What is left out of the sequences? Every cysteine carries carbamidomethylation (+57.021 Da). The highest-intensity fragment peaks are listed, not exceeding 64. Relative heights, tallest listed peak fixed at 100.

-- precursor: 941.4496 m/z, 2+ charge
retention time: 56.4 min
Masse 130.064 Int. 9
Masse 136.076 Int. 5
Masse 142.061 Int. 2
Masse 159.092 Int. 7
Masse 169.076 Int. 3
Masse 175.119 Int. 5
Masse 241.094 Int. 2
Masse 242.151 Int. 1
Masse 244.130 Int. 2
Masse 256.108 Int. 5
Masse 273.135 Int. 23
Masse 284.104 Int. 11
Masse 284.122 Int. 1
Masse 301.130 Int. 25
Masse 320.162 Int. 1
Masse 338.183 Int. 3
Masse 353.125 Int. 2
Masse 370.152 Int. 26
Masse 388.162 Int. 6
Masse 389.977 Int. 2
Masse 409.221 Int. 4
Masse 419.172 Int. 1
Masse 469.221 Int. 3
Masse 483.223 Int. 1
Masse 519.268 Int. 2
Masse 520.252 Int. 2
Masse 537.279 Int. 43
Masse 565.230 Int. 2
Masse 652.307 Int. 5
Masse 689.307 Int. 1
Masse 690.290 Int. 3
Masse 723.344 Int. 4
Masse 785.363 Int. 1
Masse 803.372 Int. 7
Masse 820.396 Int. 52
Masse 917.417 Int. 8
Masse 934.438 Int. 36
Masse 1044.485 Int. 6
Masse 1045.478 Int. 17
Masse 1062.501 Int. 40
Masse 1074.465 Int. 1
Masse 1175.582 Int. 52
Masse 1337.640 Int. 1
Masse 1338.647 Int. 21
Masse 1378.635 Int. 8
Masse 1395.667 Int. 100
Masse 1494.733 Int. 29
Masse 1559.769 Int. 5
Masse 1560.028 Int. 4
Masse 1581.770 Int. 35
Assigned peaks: 175.12 [y1], 338.18 [y2], 409.22 [y3], 537.28 [y4], 652.31 [y5], 723.34 [y6], 934.44 [y8], 1175.58 [y10], 1338.65 [y11], 1395.67 [y12], 1494.73 [y13], 1581.77 [y14], 301.13 [b2], 388.16 [b3], 820.40 [b7], 1062.50 [b9], 519.27 [y4-H2O], 520.25 [y4-NH3], 917.42 [y8-NH3], 1378.64 [y12-NH3], 284.10 [b2-NH3], 370.15 [b3-H2O], 469.22 [b4-H2O], 689.31 [b6-H2O], 690.29 [b6-NH3], 803.37 [b7-NH3], 1044.49 [b9-H2O], 1045.48 [b9-NH3], 273.14 [a2], 242.15 [internal LQ], 244.13 [internal SVG], 284.12 [internal PAD], 320.16 [internal VGY], 483.22 [internal PADQA], 136.08 [imm Y], 159.09 [imm W]
Suggested sequence: NWSVGYLQNPADQAYR 0.99
Molecular formula: C84H120N24O26
Theoretical neutral mass: 1880.8806 Da
Precursor error: +2.2 ppm
Intensity explained: 94%
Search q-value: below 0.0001
Precursor neutral mass: 1880.885 Da

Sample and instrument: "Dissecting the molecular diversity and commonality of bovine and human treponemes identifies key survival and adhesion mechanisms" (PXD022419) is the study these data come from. Experimental condition: organism: Treponema phagedenis; material: cell pellet. The protease used was trypsin. The mass spectrometer used for acquisition was Q Exactive.